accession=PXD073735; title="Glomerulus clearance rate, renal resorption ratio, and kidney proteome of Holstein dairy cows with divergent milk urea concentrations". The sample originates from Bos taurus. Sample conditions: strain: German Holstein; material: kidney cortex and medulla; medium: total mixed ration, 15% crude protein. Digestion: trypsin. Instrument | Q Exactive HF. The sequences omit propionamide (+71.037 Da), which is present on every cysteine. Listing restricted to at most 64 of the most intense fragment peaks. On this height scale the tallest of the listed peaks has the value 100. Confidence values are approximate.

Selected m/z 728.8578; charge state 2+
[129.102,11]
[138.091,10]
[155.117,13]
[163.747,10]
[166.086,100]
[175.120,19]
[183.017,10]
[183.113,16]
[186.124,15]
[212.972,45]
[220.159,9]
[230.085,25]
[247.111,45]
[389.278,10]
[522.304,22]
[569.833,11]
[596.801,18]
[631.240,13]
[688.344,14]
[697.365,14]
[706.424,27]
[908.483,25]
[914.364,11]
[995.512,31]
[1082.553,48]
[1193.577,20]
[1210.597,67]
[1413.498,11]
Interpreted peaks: 175.120 -> y1 | 183.113 -> b2-CH4SO | 247.111 -> b2 | 522.304 -> y4 | 596.801 -> y11-H2O²⁺ | 706.424 -> y6 | 908.483 -> y8 | 995.512 -> y9 | 1082.553 -> y10 | 1193.577 -> y11-NH3 | 1210.597 -> y11
Candidate sequences:
1. VM[+15.9949]QSSSDAIYLAR (99%)
Formula: C61H101N17O22S
Precursor mass error: -1.2 ppm
Explained intensity: 50%
Bond coverage: 7 of 12
From protein: 3-ketoacyl-CoA thiolase, mitochondrial (ACAA2, Q3T0R7)
Location: 59-71
Organism: Bos taurus
Observed mass: 1455.701 Da
Cleavage: one end was not made by the enzyme